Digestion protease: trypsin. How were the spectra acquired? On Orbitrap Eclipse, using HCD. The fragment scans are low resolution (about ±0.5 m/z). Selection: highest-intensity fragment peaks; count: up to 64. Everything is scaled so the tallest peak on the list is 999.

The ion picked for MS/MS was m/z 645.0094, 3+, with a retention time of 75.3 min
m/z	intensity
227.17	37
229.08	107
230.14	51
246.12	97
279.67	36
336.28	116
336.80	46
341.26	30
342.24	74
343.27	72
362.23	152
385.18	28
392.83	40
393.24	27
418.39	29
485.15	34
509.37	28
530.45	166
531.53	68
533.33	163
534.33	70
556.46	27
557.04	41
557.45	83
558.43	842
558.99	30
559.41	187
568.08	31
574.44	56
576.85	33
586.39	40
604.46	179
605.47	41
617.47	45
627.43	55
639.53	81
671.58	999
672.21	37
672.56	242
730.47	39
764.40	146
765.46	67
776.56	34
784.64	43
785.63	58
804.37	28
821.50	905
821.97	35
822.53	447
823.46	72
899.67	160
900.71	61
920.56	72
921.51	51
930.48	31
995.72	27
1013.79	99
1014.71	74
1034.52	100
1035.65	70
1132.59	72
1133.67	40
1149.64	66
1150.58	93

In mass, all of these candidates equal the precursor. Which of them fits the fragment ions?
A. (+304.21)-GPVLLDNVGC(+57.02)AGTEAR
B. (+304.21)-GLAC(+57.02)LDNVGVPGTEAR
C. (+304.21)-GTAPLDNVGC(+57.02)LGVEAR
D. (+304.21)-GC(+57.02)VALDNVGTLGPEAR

Choice A ((+304.21)-GPVLLDNVGC(+57.02)AGTEAR). Matches among the b and y ions: 14 for A, 5 for B, 5 for C and 7 for D.

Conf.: near certain, 99%
Annotation:
  246.12 y2
  336.28 b4++
  362.23 b1
  530.45 a3
  533.33 y5
  534.33 y5 13C
  557.04 b8++
  558.43 b3
  586.39 y6-H2O
  604.46 y6
  605.47 y6 13C
  671.58 b4
  764.40 y7
  765.46 y7 13C
  784.64 b5
  804.37 y8-NH3
  821.50 y8
  899.67 b6
  900.71 b6 13C
  920.56 y9
  921.51 y9 13C
  995.72 b7-H2O
  1013.79 b7
  1014.71 b7 13C
  1034.52 y10
  1035.65 y10 13C
  1132.59 y11-NH3
  1133.67 y11-NH3 13C
  1149.64 y11